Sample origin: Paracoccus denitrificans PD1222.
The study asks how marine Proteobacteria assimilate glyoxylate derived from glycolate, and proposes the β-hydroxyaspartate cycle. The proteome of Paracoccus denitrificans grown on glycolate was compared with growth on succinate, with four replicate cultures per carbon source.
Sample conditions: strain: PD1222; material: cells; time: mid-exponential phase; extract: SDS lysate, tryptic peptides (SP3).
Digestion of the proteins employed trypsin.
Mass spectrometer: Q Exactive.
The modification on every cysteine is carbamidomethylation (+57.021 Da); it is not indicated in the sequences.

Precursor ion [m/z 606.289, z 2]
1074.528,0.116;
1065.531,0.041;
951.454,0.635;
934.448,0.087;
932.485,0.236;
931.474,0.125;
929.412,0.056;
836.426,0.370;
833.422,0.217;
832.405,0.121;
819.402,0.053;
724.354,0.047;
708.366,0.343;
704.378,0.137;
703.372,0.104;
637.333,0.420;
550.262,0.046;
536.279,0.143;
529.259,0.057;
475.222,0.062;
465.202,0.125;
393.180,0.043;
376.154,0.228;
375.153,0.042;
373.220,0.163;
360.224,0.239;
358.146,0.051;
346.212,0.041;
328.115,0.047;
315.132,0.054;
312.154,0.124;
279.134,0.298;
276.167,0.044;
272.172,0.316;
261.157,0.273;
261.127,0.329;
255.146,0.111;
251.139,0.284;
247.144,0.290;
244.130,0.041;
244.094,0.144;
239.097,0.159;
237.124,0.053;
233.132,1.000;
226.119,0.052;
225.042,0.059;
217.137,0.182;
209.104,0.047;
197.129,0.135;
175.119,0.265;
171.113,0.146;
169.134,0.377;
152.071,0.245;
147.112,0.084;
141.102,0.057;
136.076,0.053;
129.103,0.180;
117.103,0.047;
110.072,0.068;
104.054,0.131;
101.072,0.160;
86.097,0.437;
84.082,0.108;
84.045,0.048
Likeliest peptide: M[+15.9949]LDQATYTPR
Match confidence: almost certain
Modified residues: oxidation on M1
Calculated mass: 1210.5652 Da
Matched intensity: 53%
Bond coverage: 8 of 9
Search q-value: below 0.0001
From protein: Large ribosomal subunit protein uL5 (rplE, A1B039)
Neutral mass: 1210.563 Da
Marked peaks: 84.045 is imm Q-NH3; 86.097 is imm L/I; 101.072 is imm Q; 104.054 is imm M; 136.076 is imm Y; 175.119 is y1; 197.129 is b2-CH4SO; 233.132 is a2; 244.094 is internal-DQ; 255.146 is y2-NH3; 261.127 is b2; 272.172 is y2; 312.154 is b3-CH4SO; 315.132 is internal-DQA; 358.146 is b3-H2O; 373.220 is y3; 376.154 is b3; 536.279 is y4; 637.333 is y5; 708.366 is y6; 819.402 is y7-NH3; 836.426 is y7; 951.454 is y8